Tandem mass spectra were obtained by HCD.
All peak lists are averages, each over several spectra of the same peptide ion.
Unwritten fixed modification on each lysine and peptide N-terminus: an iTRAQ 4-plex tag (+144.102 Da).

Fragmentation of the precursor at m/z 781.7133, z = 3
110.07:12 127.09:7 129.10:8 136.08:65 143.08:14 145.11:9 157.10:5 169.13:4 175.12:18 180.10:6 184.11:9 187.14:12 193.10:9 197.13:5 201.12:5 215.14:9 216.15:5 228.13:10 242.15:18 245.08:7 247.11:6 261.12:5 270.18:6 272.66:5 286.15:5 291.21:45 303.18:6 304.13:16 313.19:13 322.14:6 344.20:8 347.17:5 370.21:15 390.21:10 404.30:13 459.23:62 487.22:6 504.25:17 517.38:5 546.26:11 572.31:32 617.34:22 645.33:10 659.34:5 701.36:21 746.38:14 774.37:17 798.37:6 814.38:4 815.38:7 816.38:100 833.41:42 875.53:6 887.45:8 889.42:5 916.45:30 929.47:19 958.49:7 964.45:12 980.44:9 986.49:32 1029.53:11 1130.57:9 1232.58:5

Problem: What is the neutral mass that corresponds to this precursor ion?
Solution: Result 2342.118 Da; calc: (m/z − 1.00728) × 3.

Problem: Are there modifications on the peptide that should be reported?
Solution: Yes. What should be reported: oxidation on M12.

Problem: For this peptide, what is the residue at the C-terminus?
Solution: Residue: arginine (R).

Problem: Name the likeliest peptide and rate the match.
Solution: AQDIEDIGYTIM(+15.99)SELNSQR [99%]

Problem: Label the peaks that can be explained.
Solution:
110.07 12 ?
127.09 7 ?
129.10 8 ?
136.08 65 imm(Y)
143.08 14 ?
145.11 9 whole tag
157.10 5 ?
169.13 4 ?
175.12 18 y1
180.10 6 ?
184.11 9 ?
187.14 12 int(TI-CO)
193.10 9 ?
197.13 5 int(TI-H2O)
201.12 5 ?
215.14 9 int(TI)
216.15 5 b1
228.13 10 int(LN)
242.15 18 ?
245.08 7 int(ED)
247.11 6 ?
261.12 5 int(IM(+15.99))
270.18 6 ?
272.66 5 ?
286.15 5 y2-NH3
291.21 45 ?
303.18 6 y2
304.13 16 int(GYT-H2O)
313.19 13 ?
322.14 6 int(GYT)
344.20 8 b2
347.17 5 ?
370.21 15 ?
390.21 10 y3
404.30 13 ?
459.23 62 b3
487.22 6 y4-NH3
504.25 17 y4
517.38 5 ?
546.26 11 ?
572.31 32 b4
617.34 22 y5
645.33 10 ?
659.34 5 ?
701.36 21 b5
746.38 14 y6
774.37 17 ?
798.37 6 b6-H2O
814.38 4 ?
815.38 7 ?
816.38 100 b6
833.41 42 y7
875.53 6 ?
887.45 8 ?
889.42 5 ?
916.45 30 y8-CH4SO
929.47 19 b7
958.49 7 a8
964.45 12 ?
980.44 9 y8
986.49 32 b8
1029.53 11 y9-CH4SO
1130.57 9 y10-CH4SO
1232.58 5 b10-H2O

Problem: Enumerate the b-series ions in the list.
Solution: b1, b2, b3, b4, b5, b6, b7 and b8.

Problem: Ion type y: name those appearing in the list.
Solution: y1, y2, y3, y4, y5, y6, y7 and y8.

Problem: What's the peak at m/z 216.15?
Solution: The m/z 216.15 peak is b1, meaning the first residue (A), charge 1+.